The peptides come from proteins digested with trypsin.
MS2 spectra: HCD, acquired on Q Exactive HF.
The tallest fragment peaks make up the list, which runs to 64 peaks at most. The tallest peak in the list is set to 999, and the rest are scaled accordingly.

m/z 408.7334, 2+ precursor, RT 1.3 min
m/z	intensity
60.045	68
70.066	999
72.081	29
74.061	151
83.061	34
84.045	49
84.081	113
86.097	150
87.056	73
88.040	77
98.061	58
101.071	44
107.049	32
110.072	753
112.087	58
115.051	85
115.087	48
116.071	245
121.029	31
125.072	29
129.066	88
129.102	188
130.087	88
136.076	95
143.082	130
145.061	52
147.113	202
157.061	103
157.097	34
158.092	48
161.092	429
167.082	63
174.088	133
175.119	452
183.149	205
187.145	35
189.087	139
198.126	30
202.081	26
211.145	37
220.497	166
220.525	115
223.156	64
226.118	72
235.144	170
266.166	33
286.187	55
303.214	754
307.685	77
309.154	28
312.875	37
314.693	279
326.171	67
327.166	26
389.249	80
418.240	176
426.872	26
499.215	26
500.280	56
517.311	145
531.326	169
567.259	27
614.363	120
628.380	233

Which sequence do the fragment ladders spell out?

The neutral mass is 815.452 Da for the 2+ precursor at m/z 408.7334.

y series read C-terminus first; origin at water plus a proton (19.018):
y1 175.119: +156.101 = R
y2 303.214: +128.095 = K
y3 418.240: +115.026 = D
y4 531.326: +113.086 = L/I
y5 628.380: +97.054 = P
Gap from the last y ion to MH+: 188.08 = a gap consistent with G + M, or S + T

Reading, N- to C-terminus: [188.08]PLDKR (unresolved stretches are given as masses). Any L could be I.

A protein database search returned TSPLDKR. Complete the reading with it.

188.08 = TS (calculated 188.080)
Total: 815.450 Da calculated, 815.452 Da from the precursor.

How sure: secure, 98%
Assignments: Imm-P = 70.066 | y2 = 303.214 | y1 = 175.119 | a2 = 161.092 | y5++ = 314.693 | y5 = 628.380 | int PL-CO = 183.149 | y3 = 418.240 | y4 = 531.326 | a1 = 74.061 | Imm-L/I = 86.097 | b2 = 189.087 | Imm-K-NH3 = 84.081 | Imm-D = 88.040 | Imm-S = 60.045 | int PLD = 326.171 | Imm-R-NH3 = 112.087 | y2-NH3 = 286.187 | y1-NH3 = 158.092 | int PL = 211.145 | y4++ = 266.166